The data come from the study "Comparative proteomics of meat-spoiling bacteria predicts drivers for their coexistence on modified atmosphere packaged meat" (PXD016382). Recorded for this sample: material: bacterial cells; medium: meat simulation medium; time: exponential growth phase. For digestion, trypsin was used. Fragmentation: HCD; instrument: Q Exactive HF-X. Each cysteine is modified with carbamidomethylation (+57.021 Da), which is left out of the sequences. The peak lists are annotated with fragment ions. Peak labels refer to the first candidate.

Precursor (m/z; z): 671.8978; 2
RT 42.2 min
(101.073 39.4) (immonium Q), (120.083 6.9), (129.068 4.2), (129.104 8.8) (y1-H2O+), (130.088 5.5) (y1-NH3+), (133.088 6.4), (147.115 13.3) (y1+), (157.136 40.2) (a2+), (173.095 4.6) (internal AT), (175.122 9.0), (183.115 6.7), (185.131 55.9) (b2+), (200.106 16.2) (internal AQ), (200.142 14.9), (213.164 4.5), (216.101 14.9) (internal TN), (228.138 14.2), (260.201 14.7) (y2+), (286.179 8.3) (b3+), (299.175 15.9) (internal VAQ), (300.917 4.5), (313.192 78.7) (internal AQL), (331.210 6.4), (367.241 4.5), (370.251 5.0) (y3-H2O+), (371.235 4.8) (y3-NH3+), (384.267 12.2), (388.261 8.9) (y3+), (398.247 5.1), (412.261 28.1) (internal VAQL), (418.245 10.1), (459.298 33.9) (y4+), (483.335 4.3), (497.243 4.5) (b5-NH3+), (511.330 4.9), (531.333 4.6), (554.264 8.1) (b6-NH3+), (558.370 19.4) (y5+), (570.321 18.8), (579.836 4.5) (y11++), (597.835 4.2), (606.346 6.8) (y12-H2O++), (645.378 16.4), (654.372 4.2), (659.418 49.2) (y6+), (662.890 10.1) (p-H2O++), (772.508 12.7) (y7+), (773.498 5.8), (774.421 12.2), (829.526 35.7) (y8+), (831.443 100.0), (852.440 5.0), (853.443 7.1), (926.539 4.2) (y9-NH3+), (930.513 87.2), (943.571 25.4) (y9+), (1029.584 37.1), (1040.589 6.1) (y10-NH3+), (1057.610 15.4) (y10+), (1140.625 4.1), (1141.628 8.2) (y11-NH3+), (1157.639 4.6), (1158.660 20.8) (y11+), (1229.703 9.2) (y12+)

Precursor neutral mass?
A neutral mass of 1341.781 Da follows from (m/z − 1.00728) × 2.

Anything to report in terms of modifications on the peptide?
Nope.

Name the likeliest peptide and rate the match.
IATNNGLTVAQLK
P(correct): 99%

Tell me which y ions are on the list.
y1, y2, y3, y4, y5, y6, y7, y8, y9, y10, y11 and y12.

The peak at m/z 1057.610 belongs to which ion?
m/z 1057.610, ion y10+, the last 10 residues (NNGLTVAQLK), charge 1+.